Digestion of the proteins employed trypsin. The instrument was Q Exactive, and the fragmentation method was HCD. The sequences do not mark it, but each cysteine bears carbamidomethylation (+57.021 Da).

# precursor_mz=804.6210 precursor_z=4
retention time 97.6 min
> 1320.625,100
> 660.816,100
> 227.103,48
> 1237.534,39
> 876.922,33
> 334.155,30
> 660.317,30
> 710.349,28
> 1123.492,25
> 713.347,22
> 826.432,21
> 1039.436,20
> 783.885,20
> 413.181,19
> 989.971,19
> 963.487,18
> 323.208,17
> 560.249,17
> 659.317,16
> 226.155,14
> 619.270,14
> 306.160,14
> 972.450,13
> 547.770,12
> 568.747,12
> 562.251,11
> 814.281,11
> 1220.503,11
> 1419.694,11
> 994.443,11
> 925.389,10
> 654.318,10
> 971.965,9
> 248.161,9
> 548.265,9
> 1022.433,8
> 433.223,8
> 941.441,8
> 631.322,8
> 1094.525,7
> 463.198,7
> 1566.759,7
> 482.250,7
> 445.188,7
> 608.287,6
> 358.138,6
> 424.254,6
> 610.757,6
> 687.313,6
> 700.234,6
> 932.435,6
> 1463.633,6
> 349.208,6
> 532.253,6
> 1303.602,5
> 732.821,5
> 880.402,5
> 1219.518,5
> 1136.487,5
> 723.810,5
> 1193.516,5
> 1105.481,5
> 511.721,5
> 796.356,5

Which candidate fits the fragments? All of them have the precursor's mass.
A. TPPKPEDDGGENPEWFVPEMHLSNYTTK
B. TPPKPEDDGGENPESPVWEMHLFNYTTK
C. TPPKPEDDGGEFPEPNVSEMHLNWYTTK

A; TPPKPEDDGGENPEWFVPEMHLSNYTTK. How many b and y ions match? 26 for A, 14 for B and 7 for C.

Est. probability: 99%
Peak assignments: 226.16 [PK internal], 227.10 [PE internal], 248.16 [y2], 306.16 [WF-CO internal], 323.21 [PPK internal], 334.16 [WF internal], 349.21 [y3], 358.14 [GGEN internal], 413.18 [PEW internal], 424.25 [b4], 433.22 [WFV internal], 445.19 [EWF-H2O internal], 463.20 [EWF internal], 482.25 [y8++], 547.77 [y9++], 560.25 [PEWF internal], 562.25 [b11++], 608.29 [PEMHL internal], 610.76 [b12-NH3++], 619.27 [b12++], 659.32 [PEWFV internal], 660.32 [y16+++], 660.82 [y11++], 710.35 [y12++], 713.35 [y6], 723.81 [b14-NH3++], 783.89 [y13++], 826.43 [y7], 876.92 [y14++], 880.40 [b8], 932.44 [y15-H2O++], 941.44 [y15++], 963.49 [y8], 989.97 [y16++], 994.44 [b10], 1094.53 [y9], 1105.48 [b11-H2O], 1123.49 [b11], 1219.52 [b12-H2O], 1220.50 [b12-NH3], 1237.53 [b12], 1303.60 [y11-NH3], 1320.63 [y11], 1419.69 [y12], 1463.63 [b14], 1566.76 [y13]